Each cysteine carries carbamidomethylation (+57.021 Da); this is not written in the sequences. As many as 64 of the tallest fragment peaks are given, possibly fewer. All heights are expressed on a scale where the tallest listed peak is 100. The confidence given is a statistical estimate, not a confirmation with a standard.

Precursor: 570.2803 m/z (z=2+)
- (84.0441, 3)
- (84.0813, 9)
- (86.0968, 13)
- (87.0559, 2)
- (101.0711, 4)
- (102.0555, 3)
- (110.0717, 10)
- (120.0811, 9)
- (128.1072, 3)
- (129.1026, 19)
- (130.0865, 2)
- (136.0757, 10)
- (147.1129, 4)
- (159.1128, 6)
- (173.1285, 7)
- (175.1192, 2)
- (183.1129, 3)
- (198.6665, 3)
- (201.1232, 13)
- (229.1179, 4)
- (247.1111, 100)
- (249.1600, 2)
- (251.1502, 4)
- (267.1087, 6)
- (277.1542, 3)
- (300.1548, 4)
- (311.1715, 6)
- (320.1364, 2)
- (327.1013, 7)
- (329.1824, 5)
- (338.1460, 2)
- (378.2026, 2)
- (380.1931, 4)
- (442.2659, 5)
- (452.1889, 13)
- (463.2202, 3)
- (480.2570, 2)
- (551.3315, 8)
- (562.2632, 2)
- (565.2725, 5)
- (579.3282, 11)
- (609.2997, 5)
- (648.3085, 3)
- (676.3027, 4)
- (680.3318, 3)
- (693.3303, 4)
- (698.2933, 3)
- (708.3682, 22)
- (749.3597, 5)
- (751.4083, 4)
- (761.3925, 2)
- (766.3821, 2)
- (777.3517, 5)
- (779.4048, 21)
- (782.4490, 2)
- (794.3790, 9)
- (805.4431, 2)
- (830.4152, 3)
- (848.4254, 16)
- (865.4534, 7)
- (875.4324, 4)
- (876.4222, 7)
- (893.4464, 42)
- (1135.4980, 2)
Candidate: VTQLHEANPM 99%
Modifications: none | Formula: C48H78N14O16S | Theoretical neutral mass: 1138.5441 Da | Error: +1.7 ppm | Explained intensity: 67% | Cleavages seen: 7 of 9 | Neutral mass: 1138.546 Da | Order not shown by the fragments: V1-T2, P9-M10
Marked peaks: {"y2": 247.11, "b8": 893.45, "b6": 708.37, "b7": 779.40, "internal HEAN": 452.19, "b2": 201.12, "imm. L/I": 86.10, "b5": 579.33, "imm. H": 110.07, "a5": 551.33, "a2": 173.13, "b8-NH3": 876.42, "a8": 865.45, "b3-H2O": 311.17, "internal HE": 267.11, "b3": 329.18, "b4": 442.27, "imm. Q": 101.07, "internal LHE": 380.19, "b8-H2O": 875.43, "internal LH": 251.15, "a7": 751.41, "imm. E": 102.06, "imm. E-H2O": 84.04, "b2-H2O": 183.11, "y6": 698.29, "b7-H2O": 761.39, "imm. N": 87.06, "internal TQLH": 480.26, "internal HEA": 338.15, "internal HEA-H2O": 320.14}

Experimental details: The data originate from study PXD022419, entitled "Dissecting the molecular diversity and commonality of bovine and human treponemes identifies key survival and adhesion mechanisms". Recorded for this sample: organism: Treponema phagedenis; material: cell pellet. Proteolysis: trypsin. Mass spectrometer: Q Exactive.